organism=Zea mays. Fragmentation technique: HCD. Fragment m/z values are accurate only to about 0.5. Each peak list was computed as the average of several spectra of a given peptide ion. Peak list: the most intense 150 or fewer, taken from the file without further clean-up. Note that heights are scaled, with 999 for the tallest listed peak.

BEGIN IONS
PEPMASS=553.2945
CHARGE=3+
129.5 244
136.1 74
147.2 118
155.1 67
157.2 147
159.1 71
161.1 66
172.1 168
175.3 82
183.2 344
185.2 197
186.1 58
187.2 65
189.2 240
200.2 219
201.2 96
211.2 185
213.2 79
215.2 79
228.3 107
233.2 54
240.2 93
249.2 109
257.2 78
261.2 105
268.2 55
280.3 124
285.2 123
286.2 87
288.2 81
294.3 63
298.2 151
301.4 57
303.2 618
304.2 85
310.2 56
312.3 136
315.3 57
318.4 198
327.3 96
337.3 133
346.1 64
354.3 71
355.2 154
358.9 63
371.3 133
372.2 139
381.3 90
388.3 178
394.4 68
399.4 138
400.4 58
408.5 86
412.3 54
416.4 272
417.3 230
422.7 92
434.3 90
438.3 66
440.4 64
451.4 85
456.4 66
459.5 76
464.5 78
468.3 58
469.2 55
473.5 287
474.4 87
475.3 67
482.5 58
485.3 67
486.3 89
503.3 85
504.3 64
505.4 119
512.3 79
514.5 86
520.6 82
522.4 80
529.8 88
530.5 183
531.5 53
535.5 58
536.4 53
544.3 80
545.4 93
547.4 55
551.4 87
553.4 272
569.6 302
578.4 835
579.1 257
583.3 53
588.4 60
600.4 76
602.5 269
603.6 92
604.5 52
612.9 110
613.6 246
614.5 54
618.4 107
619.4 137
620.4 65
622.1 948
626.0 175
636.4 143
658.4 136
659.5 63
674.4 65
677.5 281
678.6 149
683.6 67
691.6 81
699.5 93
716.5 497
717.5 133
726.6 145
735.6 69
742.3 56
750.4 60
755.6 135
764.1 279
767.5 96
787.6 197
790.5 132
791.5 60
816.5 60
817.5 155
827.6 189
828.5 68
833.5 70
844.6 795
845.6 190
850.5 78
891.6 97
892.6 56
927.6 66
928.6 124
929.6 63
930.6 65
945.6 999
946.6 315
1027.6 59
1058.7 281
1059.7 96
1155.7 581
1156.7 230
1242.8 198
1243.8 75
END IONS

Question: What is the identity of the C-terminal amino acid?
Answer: K (lysine).

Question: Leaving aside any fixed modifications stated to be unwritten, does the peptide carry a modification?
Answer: Negative.

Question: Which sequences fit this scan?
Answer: MGNISPLTGANGEIRK, 99%

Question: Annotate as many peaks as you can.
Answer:
* 945.6 = y9
* 622.1 = y12++ or b13++
* 578.4 = y11++
* 844.6 = y8
* 303.2 = b3 or y2
* 1155.7 = y11
* 716.5 = y6
* 946.6 = y9 M+1
* 569.6 = y11-H2O++
* 473.5 = y9++
* 1058.7 = y10
* 764.1 = y15++
* 416.4 = y3
* 602.5 = y5
* 189.2 = b2
* 1156.7 = y11 M+1
* 1242.8 = y12 or b13
* 787.6 = y7
* 845.6 = y8 M+1
* 388.3 = a4
* 717.5 = y6 M+1
* 285.2 = b3-H2O or y2-H2O
* 147.2 = y1
* 612.9 = b13-H2O++ or y12-H2O++
* 1059.7 = y10 M+1
* 545.4 = y4
* 699.5 = y6-NH3
* 603.6 = y5 M+1
* 486.3 = b5-NH3
* 503.3 = b5
* 600.4 = b6
* 735.6 = y14++
* 394.4 = y7++
* 485.3 = b5-H2O
* 927.6 = y9-H2O
* 358.9 = y6++
* 583.3 = b6-NH3